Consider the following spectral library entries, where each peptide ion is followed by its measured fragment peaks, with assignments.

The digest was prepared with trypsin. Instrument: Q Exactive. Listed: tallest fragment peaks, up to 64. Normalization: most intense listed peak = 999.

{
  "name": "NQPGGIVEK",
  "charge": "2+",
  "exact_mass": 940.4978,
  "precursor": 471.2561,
  "data": [[101.0720, 90, "Imm-Q"], [102.0560, 130, "Imm-E"], [110.0720, 110], [115.0510, 80, "int GG"], [116.0710, 350], [129.1020, 400, "y1-H2O"], [130.0870, 110, "y1-NH3"], [132.0770, 809], [136.0760, 190], [143.1180, 30], [147.1130, 210, "y1"], [155.0810, 30, "int PG"], [156.0770, 30], [173.1280, 170], [175.1190, 90], [175.1450, 40], [181.0610, 40], [184.0720, 50], [187.1230, 30], [198.0880, 80], [200.1030, 70], [209.0560, 140], [212.1040, 40, "int PGG"], [215.1150, 50, "a2"], [217.0840, 30], [219.0810, 30], [226.0820, 350, "b2-NH3"], [243.1090, 380, "b2"], [249.1600, 30], [258.1460, 30, "y2-H2O"], [276.1570, 80, "y2"], [297.1920, 80], [325.1880, 130, "int PGGI"], [350.2060, 180, "y7 2+"], [375.2240, 70, "y3"], [396.2630, 40], [405.2300, 80, "y8-H2O 2+"], [424.2570, 110, "int PGGIV"], [433.2210, 30], [445.7170, 30], [453.7380, 90], [545.3270, 30, "y5"], [553.2970, 70, "int PGGIVE"], [565.2650, 30], [602.3480, 110, "y6"], [660.3010, 30], [699.4040, 999, "y7"], [745.3490, 40]]
}
How sure: 99%